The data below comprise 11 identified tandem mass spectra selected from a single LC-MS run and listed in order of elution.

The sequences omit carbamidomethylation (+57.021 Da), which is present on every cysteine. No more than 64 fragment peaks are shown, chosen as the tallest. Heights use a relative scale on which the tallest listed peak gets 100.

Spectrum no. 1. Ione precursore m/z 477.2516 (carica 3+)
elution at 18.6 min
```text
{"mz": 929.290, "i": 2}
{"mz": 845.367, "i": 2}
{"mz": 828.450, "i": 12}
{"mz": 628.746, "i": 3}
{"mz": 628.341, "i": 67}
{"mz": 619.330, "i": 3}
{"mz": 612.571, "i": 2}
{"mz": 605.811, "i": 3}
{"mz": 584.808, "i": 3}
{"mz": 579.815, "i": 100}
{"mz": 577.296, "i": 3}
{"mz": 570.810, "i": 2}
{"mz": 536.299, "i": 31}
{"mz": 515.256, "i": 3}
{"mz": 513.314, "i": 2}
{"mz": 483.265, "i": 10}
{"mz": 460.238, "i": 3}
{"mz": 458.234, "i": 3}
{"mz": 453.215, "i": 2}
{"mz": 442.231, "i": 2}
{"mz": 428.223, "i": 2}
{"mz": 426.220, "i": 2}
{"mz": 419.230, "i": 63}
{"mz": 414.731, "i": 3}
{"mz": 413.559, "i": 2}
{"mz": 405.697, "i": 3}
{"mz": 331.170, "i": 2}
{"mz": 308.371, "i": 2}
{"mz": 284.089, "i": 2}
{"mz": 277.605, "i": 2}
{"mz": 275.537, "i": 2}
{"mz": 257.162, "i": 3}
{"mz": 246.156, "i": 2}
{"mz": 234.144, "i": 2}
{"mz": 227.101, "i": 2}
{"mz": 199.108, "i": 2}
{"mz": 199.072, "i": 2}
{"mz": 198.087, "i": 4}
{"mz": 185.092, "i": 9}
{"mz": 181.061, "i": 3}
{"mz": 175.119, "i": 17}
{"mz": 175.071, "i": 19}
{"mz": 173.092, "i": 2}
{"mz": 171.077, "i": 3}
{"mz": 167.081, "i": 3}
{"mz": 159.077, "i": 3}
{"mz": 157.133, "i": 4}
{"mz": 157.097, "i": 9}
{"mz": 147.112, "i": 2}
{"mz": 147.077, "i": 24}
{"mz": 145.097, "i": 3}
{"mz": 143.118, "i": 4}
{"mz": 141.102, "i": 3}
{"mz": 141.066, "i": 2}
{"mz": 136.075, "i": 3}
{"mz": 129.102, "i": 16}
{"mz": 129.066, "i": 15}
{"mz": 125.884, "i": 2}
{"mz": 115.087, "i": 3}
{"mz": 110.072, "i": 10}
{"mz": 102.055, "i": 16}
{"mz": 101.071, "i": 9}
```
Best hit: SSPSSRPPSSSVVR
Probability: 90%
Peak identities:
  147.077 a2
  157.097 internal-SP-CO
  167.081 internal-SP-H2O
  175.071 b2
  175.119 y1
  185.092 internal-SP
  257.162 y2-NH3
  331.170 internal-SSR
  414.731 y8^2+
  419.230 y12^3+
  428.223 internal-PSSR
  536.299 y10^2+
  570.810 y11-H2O^2+
  579.815 y11^2+
  619.330 y12-H2O^2+
  628.341 y12^2+
  828.450 y8

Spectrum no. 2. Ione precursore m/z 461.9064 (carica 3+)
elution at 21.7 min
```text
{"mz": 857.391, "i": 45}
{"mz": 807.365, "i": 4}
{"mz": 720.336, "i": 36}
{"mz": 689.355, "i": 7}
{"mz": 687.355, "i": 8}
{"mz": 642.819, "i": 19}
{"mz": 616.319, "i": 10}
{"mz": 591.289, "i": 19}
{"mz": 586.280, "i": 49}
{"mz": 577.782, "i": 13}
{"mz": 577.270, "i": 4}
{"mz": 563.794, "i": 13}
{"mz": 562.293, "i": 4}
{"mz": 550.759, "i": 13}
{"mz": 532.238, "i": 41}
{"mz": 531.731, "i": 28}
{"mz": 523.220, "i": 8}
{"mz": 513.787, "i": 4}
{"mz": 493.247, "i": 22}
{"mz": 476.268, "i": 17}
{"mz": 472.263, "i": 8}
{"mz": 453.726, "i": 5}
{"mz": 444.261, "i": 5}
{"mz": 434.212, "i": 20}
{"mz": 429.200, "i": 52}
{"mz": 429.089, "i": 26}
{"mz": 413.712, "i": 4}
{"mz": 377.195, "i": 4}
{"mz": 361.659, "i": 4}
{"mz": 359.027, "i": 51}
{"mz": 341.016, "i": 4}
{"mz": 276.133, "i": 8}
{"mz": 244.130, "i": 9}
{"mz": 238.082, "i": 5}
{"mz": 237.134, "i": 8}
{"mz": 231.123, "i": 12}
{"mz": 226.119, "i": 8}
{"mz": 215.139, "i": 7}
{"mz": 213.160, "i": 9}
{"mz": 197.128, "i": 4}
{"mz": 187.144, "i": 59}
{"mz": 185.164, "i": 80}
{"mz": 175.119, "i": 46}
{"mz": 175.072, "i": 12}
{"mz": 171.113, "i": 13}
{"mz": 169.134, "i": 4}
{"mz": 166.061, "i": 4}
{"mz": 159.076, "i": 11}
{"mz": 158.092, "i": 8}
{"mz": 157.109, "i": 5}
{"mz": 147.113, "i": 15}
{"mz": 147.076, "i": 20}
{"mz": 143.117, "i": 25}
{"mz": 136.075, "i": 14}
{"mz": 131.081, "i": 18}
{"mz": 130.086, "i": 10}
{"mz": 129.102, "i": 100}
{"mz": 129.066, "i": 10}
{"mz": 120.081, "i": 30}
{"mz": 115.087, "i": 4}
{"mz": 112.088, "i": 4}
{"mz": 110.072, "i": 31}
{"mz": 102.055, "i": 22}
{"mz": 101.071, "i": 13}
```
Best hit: VIADKHEDVMAR
Probability: 99%
Peak identities:
  102.055 E immonium
  110.072 H immonium
  112.088 R-NH3 immonium
  157.109 y1-H2O
  158.092 y1-NH3
  175.119 y1
  185.164 a2
  213.160 b2
  377.195 y3
  429.200 y7^2+
  476.268 y4
  493.247 y8^2+
  550.759 y9^2+
  577.270 y10-H2O^2+
  586.280 y10^2+
  591.289 y5
  642.819 y11^2+
  720.336 y6
  857.391 y7

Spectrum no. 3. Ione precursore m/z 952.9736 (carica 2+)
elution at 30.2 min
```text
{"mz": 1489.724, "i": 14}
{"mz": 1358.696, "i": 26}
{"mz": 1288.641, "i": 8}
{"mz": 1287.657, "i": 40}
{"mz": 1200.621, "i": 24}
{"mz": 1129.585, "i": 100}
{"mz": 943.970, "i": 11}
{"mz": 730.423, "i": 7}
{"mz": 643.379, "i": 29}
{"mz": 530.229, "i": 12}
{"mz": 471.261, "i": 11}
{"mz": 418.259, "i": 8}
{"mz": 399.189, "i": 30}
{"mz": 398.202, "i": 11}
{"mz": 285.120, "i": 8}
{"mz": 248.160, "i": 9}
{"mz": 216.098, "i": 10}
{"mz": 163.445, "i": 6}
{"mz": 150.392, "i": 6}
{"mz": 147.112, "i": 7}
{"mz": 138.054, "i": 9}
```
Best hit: QSSLMASAPSSQSPQAVTK
Probability: 99%
Peak identities:
  147.112 y1
  216.098 b2
  248.160 y2
  285.120 b3-H2O
  398.202 b4-H2O
  399.189 b4-NH3
  418.259 y4
  530.229 b5-NH3
  643.379 y6
  730.423 y7
  943.970 precursor-H2O^2+
  1129.585 y11
  1200.621 y12
  1287.657 y13
  1358.696 y14
  1489.724 y15

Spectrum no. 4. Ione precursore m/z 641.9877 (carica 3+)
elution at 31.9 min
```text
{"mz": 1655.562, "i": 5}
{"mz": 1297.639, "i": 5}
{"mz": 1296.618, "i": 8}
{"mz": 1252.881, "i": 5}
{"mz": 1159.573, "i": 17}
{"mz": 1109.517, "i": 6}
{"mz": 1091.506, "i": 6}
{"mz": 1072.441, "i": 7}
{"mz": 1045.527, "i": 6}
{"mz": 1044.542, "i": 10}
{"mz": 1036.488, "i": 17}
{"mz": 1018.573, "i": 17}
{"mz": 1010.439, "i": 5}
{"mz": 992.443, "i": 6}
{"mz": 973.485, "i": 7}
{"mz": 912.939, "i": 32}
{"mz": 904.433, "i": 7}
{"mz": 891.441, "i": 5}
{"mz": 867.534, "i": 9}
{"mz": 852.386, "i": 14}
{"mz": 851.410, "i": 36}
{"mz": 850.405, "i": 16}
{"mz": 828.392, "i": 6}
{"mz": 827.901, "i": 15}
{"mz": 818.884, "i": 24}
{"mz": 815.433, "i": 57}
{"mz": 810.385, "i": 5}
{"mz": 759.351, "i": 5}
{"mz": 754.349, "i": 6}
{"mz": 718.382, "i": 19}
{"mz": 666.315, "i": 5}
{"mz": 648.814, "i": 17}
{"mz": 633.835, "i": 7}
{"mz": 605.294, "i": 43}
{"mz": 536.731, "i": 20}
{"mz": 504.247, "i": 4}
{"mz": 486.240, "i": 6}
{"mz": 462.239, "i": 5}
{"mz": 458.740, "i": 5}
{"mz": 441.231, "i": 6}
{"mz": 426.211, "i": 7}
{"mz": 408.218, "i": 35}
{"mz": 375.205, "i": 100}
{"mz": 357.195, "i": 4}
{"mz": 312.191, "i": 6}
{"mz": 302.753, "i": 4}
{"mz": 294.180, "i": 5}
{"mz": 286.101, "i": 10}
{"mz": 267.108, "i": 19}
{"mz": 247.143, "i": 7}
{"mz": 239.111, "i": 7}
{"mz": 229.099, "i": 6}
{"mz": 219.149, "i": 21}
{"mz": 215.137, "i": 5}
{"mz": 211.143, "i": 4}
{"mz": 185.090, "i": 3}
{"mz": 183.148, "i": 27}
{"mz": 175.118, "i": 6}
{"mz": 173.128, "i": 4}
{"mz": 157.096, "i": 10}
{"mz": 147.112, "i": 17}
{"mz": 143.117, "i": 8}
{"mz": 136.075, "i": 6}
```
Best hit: VGIEQTHDAGTPITEPMK
Probability: 99%
Peak identities:
  147.112 y1
  157.096 b2
  183.148 internal-PI-CO
  211.143 internal-PI
  215.137 internal-IT
  229.099 internal-PM
  239.111 internal-TH
  294.180 internal-TPI-H2O
  312.191 internal-TPI
  357.195 y3-H2O
  375.205 y3
  408.218 y7^2+
  441.231 internal-PITE
  458.740 y8^2+
  486.240 y4-H2O
  504.247 y4
  605.294 y5
  648.814 y12^2+
  718.382 y6
  815.433 y7
  818.884 y15-H2O^2+
  904.433 y17-NH3^2+
  912.939 y17^2+
  1044.542 y10
  1091.506 b11-H2O
  1109.517 b11
  1159.573 y11
  1296.618 y12

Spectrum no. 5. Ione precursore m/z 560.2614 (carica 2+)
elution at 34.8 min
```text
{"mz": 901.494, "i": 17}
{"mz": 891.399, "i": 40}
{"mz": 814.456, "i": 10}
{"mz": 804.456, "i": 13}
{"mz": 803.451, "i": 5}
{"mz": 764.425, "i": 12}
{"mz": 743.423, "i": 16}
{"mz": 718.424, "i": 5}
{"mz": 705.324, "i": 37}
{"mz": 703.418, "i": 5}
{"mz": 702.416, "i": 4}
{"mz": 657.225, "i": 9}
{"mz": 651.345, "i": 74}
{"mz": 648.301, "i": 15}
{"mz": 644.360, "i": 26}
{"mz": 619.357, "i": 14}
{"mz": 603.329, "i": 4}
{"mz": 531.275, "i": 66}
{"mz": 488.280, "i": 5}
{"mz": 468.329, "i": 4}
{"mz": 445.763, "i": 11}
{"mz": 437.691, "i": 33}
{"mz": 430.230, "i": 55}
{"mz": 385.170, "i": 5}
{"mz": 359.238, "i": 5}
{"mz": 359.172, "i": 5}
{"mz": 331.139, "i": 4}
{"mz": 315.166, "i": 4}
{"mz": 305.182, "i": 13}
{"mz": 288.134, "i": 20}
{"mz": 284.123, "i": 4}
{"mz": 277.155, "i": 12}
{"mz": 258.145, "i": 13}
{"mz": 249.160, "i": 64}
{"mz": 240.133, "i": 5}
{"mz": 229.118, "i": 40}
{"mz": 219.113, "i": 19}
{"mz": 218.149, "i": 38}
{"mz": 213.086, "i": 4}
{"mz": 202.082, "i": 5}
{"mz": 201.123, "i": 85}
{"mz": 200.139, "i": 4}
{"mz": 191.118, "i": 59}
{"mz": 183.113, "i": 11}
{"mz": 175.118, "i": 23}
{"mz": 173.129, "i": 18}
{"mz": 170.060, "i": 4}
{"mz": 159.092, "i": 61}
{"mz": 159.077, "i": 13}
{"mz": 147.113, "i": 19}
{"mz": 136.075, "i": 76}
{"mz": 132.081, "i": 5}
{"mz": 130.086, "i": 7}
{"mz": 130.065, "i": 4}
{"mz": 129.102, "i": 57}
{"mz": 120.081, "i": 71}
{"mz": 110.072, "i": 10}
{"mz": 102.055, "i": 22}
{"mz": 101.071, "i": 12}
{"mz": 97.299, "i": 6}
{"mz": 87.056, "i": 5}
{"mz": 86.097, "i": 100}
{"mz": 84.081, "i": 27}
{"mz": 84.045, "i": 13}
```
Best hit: VEWGSMPDAK
Probability: 99%
Peak identities:
  84.045 E-H2O immonium
  84.081 K-NH3 immonium
  102.055 E immonium
  129.102 y1-H2O
  130.086 y1-NH3
  147.113 y1
  159.092 W immonium
  200.139 y2-H2O
  201.123 a2
  218.149 y2
  229.118 b2
  284.123 internal-PDA
  315.166 y3-H2O
  331.139 internal-WGS
  430.230 y4
  437.691 y8-NH3^2+
  648.301 y6
  705.324 y7
  891.399 y8
Likely also present: AFSAVIPESAK [z=2] - b2 219.113, y3 305.182, y5 531.275, y6 644.360, y9 901.494

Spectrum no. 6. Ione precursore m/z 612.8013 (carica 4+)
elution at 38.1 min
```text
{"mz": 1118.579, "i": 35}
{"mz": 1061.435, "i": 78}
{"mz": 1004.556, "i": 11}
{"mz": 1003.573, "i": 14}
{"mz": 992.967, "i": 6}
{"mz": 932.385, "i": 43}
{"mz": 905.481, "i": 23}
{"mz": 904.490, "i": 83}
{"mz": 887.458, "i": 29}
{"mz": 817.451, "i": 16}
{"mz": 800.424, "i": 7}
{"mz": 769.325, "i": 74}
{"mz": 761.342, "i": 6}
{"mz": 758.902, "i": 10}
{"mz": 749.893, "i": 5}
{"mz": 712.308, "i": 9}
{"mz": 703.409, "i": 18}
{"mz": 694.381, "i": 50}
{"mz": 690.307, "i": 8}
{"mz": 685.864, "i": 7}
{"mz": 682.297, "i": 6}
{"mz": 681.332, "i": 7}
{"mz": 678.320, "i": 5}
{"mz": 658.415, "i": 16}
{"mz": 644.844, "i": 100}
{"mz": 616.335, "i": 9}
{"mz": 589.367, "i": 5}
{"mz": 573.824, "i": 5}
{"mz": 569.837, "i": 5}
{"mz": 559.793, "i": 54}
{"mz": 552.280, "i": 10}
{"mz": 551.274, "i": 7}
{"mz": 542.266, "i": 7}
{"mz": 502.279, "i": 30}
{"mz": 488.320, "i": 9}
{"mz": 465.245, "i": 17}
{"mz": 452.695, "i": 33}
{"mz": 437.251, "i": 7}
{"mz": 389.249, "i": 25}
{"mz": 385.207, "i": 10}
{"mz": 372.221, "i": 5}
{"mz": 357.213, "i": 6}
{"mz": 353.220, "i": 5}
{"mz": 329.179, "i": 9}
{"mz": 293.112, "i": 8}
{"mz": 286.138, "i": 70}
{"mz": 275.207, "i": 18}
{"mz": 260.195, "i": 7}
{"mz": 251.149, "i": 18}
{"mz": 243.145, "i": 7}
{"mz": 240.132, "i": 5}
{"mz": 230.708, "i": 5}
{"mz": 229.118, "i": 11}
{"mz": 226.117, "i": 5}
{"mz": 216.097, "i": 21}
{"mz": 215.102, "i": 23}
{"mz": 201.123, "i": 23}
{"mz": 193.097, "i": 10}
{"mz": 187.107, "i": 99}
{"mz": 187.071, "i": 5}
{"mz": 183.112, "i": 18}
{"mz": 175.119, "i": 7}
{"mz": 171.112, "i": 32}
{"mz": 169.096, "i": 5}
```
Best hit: DVLHSCGYEVGLDVSNNTVNKK
Probability: 99%
Peak identities:
  171.112 internal-GL
  183.112 internal-TV-H2O
  187.107 a2
  201.123 internal-TV
  215.102 b2
  216.097 internal-NT
  229.118 internal-EV
  243.145 internal-NK
  251.149 internal-LH
  275.207 y2
  286.138 internal-EVG
  293.112 internal-YE
  372.221 y3-NH3
  385.207 internal-VGLD
  389.249 y3
  437.251 a4
  465.245 b4
  488.320 y4
  502.279 y9^2+
  551.274 y10-NH3^2+
  552.280 b5
  559.793 y10^2+
  589.367 y5
  616.335 y11^2+
  644.844 y12^2+
  685.864 y13-NH3^2+
  694.381 y13^2+
  703.409 y6
  712.308 b6
  749.893 y14-H2O^2+
  758.902 y14^2+
  769.325 b7
  800.424 y7-NH3
  817.451 y7
  887.458 y8-NH3
  904.490 y8
  932.385 b8
  1061.435 b9
  1118.579 y10

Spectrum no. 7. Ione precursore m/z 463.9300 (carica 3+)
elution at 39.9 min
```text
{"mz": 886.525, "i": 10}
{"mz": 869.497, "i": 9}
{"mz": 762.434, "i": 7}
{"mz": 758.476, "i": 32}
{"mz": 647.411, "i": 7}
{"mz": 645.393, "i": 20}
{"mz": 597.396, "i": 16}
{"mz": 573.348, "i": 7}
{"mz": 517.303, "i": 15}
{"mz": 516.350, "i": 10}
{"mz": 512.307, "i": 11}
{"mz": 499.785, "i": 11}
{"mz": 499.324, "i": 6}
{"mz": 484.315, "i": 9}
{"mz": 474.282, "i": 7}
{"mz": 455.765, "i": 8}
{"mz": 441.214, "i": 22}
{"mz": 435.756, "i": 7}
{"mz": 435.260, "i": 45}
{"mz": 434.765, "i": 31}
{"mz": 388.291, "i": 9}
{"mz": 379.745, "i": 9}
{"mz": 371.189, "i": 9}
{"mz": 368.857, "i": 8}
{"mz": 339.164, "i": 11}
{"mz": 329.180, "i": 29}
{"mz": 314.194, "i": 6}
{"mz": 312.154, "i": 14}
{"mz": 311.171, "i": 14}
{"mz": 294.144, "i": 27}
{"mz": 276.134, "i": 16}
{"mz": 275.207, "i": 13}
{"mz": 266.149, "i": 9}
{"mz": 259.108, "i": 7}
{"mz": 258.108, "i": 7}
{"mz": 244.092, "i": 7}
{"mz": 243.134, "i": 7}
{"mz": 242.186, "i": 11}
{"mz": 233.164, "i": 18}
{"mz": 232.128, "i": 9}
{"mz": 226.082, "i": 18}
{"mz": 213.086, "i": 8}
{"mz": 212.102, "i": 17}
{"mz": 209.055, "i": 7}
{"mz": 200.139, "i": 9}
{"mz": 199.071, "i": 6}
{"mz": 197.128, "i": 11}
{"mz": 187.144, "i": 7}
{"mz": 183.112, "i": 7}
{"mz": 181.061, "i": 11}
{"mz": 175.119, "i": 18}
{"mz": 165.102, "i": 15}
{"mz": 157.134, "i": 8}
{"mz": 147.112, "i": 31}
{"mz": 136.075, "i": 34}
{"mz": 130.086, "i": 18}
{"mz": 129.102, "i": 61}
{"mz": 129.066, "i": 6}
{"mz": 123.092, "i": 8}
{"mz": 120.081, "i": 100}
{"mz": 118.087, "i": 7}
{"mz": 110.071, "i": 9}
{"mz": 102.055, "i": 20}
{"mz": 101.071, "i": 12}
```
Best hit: ENLFQLEQLKK
Probability: 99%
Peak identities:
  101.071 Q immonium
  102.055 a1
  120.081 F immonium
  129.102 y1-H2O
  130.086 y1-NH3
  147.112 y1
  226.082 b2-H2O
  242.186 internal-LK
  243.134 internal-LE
  244.092 b2
  258.108 internal-EQ
  275.207 y2
  276.134 internal-FQ
  314.194 y5-H2O^2+
  329.180 a3
  339.164 b3-H2O
  371.189 internal-QLE
  379.745 y6^2+
  388.291 y3
  434.765 y7-H2O^2+
  435.260 y7-NH3^2+
  499.324 y4-NH3
  516.350 y4
  517.303 y8^2+
  645.393 y5
  758.476 y6

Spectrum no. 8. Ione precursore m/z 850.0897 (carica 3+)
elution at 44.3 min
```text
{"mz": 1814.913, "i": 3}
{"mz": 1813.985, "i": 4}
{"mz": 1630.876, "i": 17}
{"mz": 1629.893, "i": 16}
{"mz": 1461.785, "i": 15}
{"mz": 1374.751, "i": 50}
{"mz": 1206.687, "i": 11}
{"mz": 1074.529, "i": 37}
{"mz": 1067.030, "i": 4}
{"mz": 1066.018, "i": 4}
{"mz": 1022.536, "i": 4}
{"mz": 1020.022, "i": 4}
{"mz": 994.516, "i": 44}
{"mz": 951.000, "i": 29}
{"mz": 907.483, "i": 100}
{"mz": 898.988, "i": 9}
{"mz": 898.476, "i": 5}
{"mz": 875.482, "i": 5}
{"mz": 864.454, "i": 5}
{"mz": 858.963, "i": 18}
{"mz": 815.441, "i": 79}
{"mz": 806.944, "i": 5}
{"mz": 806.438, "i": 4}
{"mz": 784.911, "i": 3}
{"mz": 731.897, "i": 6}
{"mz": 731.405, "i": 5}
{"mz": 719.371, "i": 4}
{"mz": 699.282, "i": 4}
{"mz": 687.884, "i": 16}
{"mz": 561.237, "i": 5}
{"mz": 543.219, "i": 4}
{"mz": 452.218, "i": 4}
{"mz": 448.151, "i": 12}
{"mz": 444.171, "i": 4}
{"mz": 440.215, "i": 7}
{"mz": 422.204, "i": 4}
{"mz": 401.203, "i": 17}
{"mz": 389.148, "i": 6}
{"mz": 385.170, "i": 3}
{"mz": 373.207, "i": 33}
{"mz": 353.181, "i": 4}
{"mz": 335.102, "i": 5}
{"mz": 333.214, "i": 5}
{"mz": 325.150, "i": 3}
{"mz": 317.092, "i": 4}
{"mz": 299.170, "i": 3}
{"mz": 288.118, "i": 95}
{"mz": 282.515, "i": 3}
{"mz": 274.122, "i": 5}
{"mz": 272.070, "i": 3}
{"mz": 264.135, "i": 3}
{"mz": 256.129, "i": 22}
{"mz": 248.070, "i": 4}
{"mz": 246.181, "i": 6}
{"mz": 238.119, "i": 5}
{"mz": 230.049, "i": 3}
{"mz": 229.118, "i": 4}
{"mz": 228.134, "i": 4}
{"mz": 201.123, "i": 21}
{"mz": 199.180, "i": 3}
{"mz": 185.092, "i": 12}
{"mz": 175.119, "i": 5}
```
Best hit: TADICSSPSPASPAALFRPSAMSVK
Probability: 99%
Peak identities:
  185.092 internal-SP
  201.123 internal-DI-CO
  229.118 internal-DI
  238.119 internal-SPA-H2O
  246.181 y2
  248.070 internal-CS
  256.129 internal-SPA
  274.122 internal-IC
  288.118 b3
  317.092 internal-CSS-H2O
  333.214 y3
  335.102 internal-CSS
  353.181 internal-PSPA
  373.207 a4
  389.148 internal-DIC
  401.203 b4
  440.215 internal-PSPAS
  543.219 b5-H2O
  561.237 b5
  687.884 y13^2+
  719.371 y7
  731.405 y14^2+
  806.438 y16-H2O^2+
  806.944 y16-H2O^2+ isotope
  815.441 y16^2+
  858.963 y17^2+
  875.482 y8
  898.476 y18-H2O^2+
  907.483 y18^2+
  951.000 y19^2+
  994.516 y20^2+
  1022.536 y9
  1066.018 y21-NH3^2+
  1074.529 y21^2+
  1206.687 y11
  1374.751 y13
  1461.785 y14
  1629.893 y16
  1813.985 y18

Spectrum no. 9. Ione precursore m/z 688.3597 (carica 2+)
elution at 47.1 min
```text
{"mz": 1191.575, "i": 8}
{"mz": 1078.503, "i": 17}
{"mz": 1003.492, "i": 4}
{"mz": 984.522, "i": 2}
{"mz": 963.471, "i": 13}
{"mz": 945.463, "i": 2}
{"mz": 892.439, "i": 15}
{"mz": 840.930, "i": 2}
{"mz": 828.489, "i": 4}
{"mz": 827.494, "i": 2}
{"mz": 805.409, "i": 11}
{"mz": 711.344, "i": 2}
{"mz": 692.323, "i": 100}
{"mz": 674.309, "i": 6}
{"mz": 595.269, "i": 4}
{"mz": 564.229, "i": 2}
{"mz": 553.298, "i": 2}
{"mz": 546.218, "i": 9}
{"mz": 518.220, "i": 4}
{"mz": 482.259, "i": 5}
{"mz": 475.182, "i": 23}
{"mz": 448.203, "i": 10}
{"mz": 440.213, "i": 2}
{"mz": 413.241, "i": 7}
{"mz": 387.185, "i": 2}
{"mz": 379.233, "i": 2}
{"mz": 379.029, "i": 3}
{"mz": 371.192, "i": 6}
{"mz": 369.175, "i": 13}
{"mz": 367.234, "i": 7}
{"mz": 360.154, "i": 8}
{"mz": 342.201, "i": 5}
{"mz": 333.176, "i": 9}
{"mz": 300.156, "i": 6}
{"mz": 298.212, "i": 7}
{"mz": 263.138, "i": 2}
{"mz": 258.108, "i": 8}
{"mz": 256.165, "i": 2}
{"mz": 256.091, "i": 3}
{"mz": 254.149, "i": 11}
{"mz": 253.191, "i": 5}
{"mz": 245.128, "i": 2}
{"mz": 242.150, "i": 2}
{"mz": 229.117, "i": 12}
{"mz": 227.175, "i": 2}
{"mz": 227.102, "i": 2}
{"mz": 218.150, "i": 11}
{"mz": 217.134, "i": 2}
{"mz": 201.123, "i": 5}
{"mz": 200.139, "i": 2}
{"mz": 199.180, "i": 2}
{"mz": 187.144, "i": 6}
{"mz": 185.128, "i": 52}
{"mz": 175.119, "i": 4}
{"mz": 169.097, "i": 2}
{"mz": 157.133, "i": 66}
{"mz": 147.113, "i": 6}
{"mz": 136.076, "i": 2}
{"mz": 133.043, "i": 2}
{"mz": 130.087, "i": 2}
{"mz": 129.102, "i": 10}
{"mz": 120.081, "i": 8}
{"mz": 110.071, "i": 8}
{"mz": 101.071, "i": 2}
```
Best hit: ALLDASIPFDDAK
Probability: 99%
Peak identities:
  120.081 F immonium
  129.102 y1-H2O
  130.087 y1-NH3
  147.113 y1
  157.133 a2
  185.128 b2
  199.180 internal-LL-CO
  200.139 y2-H2O
  201.123 y2-NH3
  217.134 internal-PF-CO
  218.150 y2
  227.175 internal-LL
  229.117 internal-LD
  245.128 internal-PF
  298.212 b3
  300.156 internal-LDA
  333.176 y3
  342.201 internal-LLD
  360.154 internal-PFD
  387.185 internal-LDAS
  413.241 b4
  448.203 y4
  475.182 internal-PFDD
  546.218 internal-PFDDA
  553.298 b6-H2O
  595.269 y5
  674.309 y6-H2O
  692.323 y6
  805.409 y7
  892.439 y8
  945.463 y9-H2O
  963.471 y9
  1078.503 y10
  1191.575 y11

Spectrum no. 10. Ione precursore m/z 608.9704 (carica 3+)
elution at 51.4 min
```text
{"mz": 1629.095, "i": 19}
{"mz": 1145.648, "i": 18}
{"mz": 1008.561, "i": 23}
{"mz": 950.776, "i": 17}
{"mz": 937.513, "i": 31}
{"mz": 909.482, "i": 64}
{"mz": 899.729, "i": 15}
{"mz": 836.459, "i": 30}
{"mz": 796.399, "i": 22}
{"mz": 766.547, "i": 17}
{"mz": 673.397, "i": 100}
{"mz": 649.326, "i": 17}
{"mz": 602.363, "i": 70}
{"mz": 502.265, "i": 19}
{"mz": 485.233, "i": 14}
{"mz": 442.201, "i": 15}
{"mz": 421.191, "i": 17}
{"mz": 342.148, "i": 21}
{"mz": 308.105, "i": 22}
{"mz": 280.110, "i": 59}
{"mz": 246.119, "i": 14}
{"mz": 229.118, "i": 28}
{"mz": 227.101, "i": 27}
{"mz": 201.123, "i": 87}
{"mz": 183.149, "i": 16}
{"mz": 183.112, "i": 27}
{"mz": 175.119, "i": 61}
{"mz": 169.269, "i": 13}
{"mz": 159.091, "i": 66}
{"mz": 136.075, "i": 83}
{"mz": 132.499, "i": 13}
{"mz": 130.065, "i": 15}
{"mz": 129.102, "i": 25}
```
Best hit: EVMSPSWATYASQVIR
Probability: 90%
Peak identities:
  136.075 Y immonium
  159.091 W immonium
  175.119 y1
  201.123 a2
  229.118 b2
  342.148 b3-H2O
  602.363 y5
  673.397 y6
  836.459 y7
  937.513 y8
  1008.561 y9

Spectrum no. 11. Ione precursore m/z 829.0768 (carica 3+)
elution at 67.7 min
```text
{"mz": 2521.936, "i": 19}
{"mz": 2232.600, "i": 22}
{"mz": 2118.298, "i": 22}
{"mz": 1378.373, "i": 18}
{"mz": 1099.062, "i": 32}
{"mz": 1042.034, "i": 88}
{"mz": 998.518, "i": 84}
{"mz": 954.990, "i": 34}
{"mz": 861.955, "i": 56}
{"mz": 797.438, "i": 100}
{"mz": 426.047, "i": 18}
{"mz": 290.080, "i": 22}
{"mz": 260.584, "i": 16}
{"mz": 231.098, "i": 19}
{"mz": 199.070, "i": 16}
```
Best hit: ECLSSWEPLVSVLEAYYAGRR
Probability: 90%
Peak identities:
  290.080 b2
  797.438 y14^2+
  861.955 y15^2+
  954.990 y16^2+
  998.518 y17^2+
  1042.034 y18^2+

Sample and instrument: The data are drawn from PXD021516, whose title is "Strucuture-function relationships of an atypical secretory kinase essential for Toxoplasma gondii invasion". Source species: Toxoplasma gondii GT1. Proteins were proteolysed with trypsin. Recorded on Q Exactive Plus.